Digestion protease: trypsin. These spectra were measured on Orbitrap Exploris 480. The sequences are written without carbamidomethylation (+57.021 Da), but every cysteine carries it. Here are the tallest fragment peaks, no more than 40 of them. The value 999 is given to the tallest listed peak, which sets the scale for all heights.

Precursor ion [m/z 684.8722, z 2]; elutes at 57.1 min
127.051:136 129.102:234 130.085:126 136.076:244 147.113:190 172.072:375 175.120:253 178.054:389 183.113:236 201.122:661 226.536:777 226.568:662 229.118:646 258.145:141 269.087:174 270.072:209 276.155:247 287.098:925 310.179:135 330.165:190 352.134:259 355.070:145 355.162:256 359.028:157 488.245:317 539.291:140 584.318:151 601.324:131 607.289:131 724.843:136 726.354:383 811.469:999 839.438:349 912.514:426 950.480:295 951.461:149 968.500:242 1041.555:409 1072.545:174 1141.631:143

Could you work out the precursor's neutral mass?
1367.730 Da, calculated as (m/z − 1.00728) × 2.

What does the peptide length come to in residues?
A total of 12 residues.

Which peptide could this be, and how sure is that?
#1 EVVETPLLSPER (99%)

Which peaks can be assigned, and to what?
175.120 [y1] | 488.245 [y4] | 601.324 [y5] | 811.469 [y7] | 912.514 [y8] | 1041.555 [y9] | 229.118 [b2] | 310.179 [b3-18] | 201.122 [a2] | 330.165 [internal-VET]

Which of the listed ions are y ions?
y1, y4, y5, y7, y8 and y9.